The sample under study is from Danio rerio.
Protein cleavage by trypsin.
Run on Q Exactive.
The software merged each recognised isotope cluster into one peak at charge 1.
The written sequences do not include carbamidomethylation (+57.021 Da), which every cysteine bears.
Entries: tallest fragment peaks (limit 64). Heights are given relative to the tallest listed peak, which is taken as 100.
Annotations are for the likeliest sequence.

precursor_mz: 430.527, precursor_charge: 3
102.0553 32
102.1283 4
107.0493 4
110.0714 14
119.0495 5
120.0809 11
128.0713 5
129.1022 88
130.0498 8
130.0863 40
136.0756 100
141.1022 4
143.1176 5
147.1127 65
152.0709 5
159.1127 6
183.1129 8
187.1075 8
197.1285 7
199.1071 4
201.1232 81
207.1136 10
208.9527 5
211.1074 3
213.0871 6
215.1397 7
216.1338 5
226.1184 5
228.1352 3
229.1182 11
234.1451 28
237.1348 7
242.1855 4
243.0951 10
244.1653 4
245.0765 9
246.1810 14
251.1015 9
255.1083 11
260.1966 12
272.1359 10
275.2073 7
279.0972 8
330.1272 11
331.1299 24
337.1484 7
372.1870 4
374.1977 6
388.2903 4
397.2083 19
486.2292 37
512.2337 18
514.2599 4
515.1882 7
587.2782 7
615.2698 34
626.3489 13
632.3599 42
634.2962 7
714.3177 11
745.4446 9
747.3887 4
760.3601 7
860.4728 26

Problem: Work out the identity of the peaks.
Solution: y1 +K at 147.1127; y2 +S at 234.1451; y3 +Y at 397.2083; y3^2 at 199.1071; y4 +D at 512.2337; b2 +DR at 272.1359; b4 +VD at 486.2292; b5 +E at 615.2698; y1-H2O at 129.1022; y1-NH3 at 130.0863; y2-H2O at 216.1338; b2-NH3 at 255.1083; a5 at 587.2782; immonium E at 102.0553; immonium Y at 136.0756

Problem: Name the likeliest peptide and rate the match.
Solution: DRVDEYDYSK, probability 0.99